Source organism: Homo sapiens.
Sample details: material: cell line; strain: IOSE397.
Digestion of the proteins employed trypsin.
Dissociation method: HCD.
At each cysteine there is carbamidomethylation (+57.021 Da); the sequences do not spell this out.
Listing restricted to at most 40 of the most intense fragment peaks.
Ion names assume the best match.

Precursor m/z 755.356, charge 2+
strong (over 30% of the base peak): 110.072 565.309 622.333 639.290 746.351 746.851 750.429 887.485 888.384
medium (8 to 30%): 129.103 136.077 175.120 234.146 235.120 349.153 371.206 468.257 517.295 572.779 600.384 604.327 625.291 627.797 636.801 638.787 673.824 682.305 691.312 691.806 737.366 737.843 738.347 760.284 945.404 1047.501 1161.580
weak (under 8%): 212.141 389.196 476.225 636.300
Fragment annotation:
- imm H, 110.07
- y1-H2O, 129.10
- imm Y, 136.08
- y2, 234.15
- int(PH), 235.12
- b3, 349.15
- y3, 371.21
- int(GPPH), 389.20
- y4, 468.26
- y5, 565.31
- y10-NH3^2+, 572.78
- y6-H2O, 604.33
- y6, 622.33
- y11-H2O^2+, 636.30
- y11-NH3^2+, 636.80
- b11^2+, 638.79
- b11^2+ isotope, 639.29
- y12^2+, 673.82
- b12^2+, 682.31
- prec-H2O^2+, 746.35
- prec-NH3^2+, 746.85
- y7, 750.43
- b6, 760.28
- y8, 887.49
- b7, 888.38
- b8, 945.40
First choice: YGQNCHKGPPHSK
Estimated probability: 0.99
Modifications: only the fixed ones | Molecular formula: C64H96N22O19S | Matched intensity: 80% | Protein: Protein phosphatase 1G (PPM1G, O15355) | Residues: 160-172 | Organism: Homo sapiens